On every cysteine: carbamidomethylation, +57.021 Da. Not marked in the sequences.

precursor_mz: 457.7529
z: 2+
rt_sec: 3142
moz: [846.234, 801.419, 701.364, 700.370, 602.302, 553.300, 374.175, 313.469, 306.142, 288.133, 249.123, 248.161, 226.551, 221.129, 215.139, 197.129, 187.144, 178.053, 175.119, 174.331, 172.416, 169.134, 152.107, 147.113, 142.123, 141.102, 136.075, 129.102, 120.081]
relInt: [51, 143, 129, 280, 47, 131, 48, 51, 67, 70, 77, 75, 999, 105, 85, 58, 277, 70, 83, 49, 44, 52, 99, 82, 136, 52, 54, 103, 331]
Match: LTFGTFTK
Estimated probability: 99%
Mods: none | Formula: C44H67N9O12 | Monoisotopic mass: 913.4909 Da | Bond coverage: 5 of 7 | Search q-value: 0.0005 | Protein: Peptidase S8/S53 domain-containing protein (FOMPIDRAFT_1022793, S8EBS2) | Observed mass: 913.491 Da | Order taken from the database: G4-F6
Ions assigned:
mz,ion
120.08,imm. F
129.10,y1-H2O
147.11,y1
187.14,a2
197.13,b2-H2O
215.14,b2
248.16,y2
553.30,y5
700.37,y6
801.42,y7

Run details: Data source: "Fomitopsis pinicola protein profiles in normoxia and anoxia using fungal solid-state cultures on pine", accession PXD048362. The analysed material came from Fomitopsis pinicola. enzyme=trypsin. Mass spectrometer used: Orbitrap Exploris 480.